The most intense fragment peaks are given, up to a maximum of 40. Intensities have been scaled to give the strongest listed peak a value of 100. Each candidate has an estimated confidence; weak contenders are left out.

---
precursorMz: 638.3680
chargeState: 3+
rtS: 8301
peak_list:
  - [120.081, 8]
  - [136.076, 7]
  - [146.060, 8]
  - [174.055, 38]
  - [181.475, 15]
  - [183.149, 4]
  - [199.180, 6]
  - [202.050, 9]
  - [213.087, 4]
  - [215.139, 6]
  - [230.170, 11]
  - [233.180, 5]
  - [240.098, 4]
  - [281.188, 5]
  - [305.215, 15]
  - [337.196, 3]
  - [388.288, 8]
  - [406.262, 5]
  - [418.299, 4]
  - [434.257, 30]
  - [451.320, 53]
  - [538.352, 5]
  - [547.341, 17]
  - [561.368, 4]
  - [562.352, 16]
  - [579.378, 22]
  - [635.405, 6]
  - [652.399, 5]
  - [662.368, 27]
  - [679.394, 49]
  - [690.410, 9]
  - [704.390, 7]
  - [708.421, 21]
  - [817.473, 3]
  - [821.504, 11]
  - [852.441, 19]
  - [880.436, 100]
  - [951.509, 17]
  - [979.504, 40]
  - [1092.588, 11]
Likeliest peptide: (tmtpro)-EIDW(diox)VLLEQK(tmtpro) 90%
Modified residues: a TMTpro tag on the N-terminus, dioxidation on W4 and a TMTpro tag on K10
Chemical formula: C75[13C]14H143N15[15N]4O26
Error: +1.0 ppm
Intensity explained: 66%
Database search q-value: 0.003
Peak identities: 880.436 (b4), 451.320 (y1), 979.504 (b5), 434.257 (b1), 662.368 (b3), 579.378 (y2), 708.421 (y3), 852.441 (a4), 951.509 (a5), 547.341 (b2), 562.352 (y2-17), 305.215 (cleaved tag), 821.504 (y4), 1092.588 (b6), 690.410 (y3-18), 406.262 (a1), 561.368 (y2-18)

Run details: Species listed for the study: Homo sapiens and Mus musculus. The sample: run type: fraction series; material: hippocampus; tmt channels: wild type and Crbn knockout mice (4 each); fraction: 10. Protease used: trypsin. How were the spectra acquired? On Orbitrap Eclipse, using HCD.